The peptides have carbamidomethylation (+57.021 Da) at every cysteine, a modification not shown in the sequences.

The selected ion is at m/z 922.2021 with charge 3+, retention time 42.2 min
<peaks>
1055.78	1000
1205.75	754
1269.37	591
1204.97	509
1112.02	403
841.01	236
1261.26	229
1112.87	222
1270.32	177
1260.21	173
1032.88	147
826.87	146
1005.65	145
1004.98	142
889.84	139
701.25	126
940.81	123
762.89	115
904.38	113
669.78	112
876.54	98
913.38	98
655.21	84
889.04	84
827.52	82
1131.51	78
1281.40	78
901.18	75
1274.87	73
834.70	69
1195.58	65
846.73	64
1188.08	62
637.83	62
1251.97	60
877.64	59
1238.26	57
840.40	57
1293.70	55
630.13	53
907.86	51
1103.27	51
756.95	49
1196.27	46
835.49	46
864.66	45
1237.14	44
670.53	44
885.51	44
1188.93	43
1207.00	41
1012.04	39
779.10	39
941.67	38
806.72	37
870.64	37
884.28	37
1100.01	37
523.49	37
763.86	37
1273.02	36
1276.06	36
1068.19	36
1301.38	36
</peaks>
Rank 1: VKQWLTEQVQSVGLRPVDVVLVSGK - very high, 99%
Calculated mass: 2763.5647 Da; Error: +7.1 ppm; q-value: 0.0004; Observed mass: 2763.584 Da
Fragment matches: 1055.78 (y20(2+)) | 1269.37 (y23(2+)) | 1204.97 (y22(2+)) | 1112.02 (y21(2+)) | 1260.21 (y23-H2O(2+)) | 1032.88 (b18(2+)) | 826.87 (y16(2+)) | 1004.98 (y19(2+)) | 701.25 (y7) | 940.81 (y18(2+)) | 762.89 (y15(2+)) | 669.78 (y13(2+)) | 876.54 (y17(2+)) | 655.21 (b5) | 1131.51 (b20(2+)) | 1188.08 (b21(2+)) | 885.51 (b7)

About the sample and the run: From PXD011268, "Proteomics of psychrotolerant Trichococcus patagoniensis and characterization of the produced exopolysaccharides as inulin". The sample was prepared from Trichococcus patagoniensis. Conditions of this sample: strain: DSM 18806T; material: cells; treatment: growth at 30 °C; extract: French press lysate, in-gel tryptic digest; fraction: gel slice b. Digestion of the proteins employed trypsin. Which instrument and fragmentation? LTQ Orbitrap and CID. Fragment tolerance: 0.5 m/z.